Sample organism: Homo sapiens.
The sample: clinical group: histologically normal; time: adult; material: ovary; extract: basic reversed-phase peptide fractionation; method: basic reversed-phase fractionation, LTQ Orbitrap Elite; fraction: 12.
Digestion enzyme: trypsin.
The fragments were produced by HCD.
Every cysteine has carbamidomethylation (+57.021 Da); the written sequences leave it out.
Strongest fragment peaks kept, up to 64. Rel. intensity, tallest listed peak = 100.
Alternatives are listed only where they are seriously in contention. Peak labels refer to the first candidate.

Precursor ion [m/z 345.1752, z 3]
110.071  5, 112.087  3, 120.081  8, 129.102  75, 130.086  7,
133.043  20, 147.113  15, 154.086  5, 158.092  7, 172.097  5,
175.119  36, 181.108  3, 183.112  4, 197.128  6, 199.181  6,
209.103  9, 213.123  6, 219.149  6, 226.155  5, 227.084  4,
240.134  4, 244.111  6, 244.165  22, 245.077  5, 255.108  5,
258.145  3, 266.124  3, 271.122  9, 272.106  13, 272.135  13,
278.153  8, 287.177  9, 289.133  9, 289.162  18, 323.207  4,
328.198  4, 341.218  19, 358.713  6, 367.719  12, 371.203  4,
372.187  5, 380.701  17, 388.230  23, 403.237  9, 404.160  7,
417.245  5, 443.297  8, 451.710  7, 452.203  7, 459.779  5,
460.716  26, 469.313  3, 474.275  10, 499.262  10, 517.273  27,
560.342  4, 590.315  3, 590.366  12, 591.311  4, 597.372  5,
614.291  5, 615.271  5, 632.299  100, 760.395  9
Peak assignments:
R-NH3 immonium 112.09
C(cam) immonium 133.04
y1-NH3+ 158.09
y1+ 175.12
DE internal 245.08
y2-NH3+ 272.14
CK internal 289.13
y2+ 289.16
y3-NH3+ 371.20
y6-NH3++ 372.19
y6++ 380.70
y3+ 388.23
CKD internal 404.16
y7-H2O++ 451.71
y7-NH3++ 452.20
y7++ 460.72
y4-H2O+ 499.26
y4+ 517.27
y5-H2O+ 614.29
y5-NH3+ 615.27
y5+ 632.30
y6+ 760.40
Match: ICKDEVNR (0.99)
Elemental formula: C41H72N14O15S
Calculated monoisotopic mass: 1032.5022 Da
Mass error: +1.5 ppm
Bond coverage: 7 of 7
Protein match: Dystrophin (DMD, P11532)
Protein's organism: Homo sapiens
Stretches of unproven order: none